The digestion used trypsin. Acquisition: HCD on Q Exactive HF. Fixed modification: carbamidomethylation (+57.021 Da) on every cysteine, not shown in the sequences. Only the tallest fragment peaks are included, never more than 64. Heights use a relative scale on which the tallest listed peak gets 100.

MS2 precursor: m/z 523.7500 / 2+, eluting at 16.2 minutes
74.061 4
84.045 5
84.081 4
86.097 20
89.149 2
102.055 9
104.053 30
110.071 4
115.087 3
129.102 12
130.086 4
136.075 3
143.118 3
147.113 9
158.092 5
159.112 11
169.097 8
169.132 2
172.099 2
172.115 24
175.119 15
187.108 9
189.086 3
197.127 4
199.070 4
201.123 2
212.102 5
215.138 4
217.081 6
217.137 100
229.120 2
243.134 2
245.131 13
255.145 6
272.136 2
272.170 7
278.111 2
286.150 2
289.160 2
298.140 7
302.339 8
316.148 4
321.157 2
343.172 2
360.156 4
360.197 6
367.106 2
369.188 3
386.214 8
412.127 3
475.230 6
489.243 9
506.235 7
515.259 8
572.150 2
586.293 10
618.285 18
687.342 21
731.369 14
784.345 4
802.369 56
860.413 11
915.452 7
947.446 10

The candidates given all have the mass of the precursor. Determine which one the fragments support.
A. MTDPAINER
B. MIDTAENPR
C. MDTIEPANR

Choose B, MIDTAENPR. How many b and y ions match? 2 for A, 10 for B and 5 for C.

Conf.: almost certain, 99%
Fragment ions: 175.119 (y1); 272.170 (y2); 386.214 (y3); 515.259 (y4); 586.293 (y5); 687.342 (y6); 802.369 (y7); 915.452 (y8); 245.131 (b2); 360.156 (b3); 158.092 (y1-NH3); 255.145 (y2-NH3); 369.188 (y3-NH3); 217.137 (a2); 189.086 (int. DT-CO); 199.070 (int. DT-H2O); 201.123 (int. ID-CO); 212.102 (int. NP); 217.081 (int. DT); 229.120 (int. ID); 74.061 (Imm-T); 84.045 (Imm-E-H2O); 86.097 (Imm-L/I); 102.055 (Imm-E); 104.053 (Imm-M)